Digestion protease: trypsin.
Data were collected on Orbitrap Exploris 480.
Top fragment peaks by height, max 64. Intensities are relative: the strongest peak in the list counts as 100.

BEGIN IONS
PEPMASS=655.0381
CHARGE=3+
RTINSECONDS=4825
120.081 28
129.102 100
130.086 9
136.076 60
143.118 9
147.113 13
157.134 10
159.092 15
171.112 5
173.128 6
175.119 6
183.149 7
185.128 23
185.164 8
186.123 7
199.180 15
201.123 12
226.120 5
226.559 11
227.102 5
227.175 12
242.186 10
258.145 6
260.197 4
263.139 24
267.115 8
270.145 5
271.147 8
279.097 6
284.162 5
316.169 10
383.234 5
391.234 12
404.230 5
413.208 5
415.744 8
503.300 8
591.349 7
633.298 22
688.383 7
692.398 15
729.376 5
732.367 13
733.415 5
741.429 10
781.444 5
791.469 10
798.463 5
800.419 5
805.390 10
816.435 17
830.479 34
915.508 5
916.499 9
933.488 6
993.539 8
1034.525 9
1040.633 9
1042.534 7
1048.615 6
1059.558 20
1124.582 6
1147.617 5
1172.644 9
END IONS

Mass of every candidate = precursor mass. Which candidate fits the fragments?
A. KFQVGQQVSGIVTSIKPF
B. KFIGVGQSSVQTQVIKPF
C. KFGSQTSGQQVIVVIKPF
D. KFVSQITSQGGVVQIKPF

A fits best. Matched b and y ions: 13 for A, 2 for B, 2 for C and 2 for D.

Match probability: 99%
Assigned peaks: imm F (120.081); SGI internal (258.145); y2 (263.139); y3 (391.234); b3 (404.230); b4 (503.300); y5 (591.349); b6 (688.383); y6 (692.398); y7 (791.469); b7 (816.435); b8 (915.508); b10-NH3 (1042.534); y10 (1048.615); b10 (1059.558); b11 (1172.644)